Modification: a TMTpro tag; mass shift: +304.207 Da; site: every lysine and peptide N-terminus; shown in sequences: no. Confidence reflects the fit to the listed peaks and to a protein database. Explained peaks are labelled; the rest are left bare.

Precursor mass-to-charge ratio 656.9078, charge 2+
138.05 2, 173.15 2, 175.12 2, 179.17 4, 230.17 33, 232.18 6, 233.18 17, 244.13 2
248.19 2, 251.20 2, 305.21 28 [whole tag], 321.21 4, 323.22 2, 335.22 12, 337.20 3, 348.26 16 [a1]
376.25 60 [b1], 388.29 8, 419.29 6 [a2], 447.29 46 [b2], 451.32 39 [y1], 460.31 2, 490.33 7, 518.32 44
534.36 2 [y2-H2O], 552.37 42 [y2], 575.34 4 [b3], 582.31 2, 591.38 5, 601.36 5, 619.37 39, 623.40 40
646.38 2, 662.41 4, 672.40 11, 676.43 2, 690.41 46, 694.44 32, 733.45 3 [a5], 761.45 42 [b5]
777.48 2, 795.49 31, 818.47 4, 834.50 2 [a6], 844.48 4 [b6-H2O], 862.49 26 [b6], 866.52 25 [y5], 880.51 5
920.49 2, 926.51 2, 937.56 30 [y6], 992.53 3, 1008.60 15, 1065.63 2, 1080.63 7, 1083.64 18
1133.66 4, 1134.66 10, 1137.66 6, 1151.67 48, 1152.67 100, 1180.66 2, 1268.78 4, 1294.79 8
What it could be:
- AAQSVTK (prob. 90%)
Elemental formula: C45[13C]14H103N11[15N]4O17
Intensity explained: 38%
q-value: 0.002
Residues whose order the peaks leave open: S4-V5

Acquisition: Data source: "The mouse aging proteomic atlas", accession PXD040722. The sample under study is from Mus musculus. Sample conditions: strain: C57BL/6J; genotype: wild type; mixed in run: ages 6, 15, 24 and 30 months. For digestion, trypsin was used. Source instrument: Orbitrap Fusion Lumos.